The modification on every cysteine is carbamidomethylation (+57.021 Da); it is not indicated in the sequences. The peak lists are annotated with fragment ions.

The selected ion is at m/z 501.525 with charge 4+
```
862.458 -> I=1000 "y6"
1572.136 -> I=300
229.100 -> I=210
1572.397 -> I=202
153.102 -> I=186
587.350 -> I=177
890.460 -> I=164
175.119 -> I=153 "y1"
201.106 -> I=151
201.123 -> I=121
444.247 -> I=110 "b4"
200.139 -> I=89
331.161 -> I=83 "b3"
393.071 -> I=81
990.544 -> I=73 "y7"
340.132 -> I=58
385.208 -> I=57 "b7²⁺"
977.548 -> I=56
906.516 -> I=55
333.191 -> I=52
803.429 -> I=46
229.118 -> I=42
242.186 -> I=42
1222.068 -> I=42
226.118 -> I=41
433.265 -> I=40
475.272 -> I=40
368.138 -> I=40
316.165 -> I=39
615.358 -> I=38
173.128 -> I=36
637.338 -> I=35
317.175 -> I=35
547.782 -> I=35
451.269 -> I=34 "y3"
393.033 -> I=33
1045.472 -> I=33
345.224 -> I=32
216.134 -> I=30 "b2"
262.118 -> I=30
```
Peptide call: SKDIVEPMLKPQWYLR [0.99]
Formula: C93H147N23O24S | Calculated mass: 2002.0710 Da | Share of listed intensity explained: 37% | Protein: Valine--tRNA ligase (A0A3Q0KJL0) | Position in protein: 440-455 | Organism: Schistosoma mansoni | Neutral mass: 2002.071 Da

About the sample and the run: Species: Schistosoma mansoni. Conditions of this sample: material: esophageal fragment; time: adult, 45 days after mouse infection. Proteins were proteolysed with trypsin.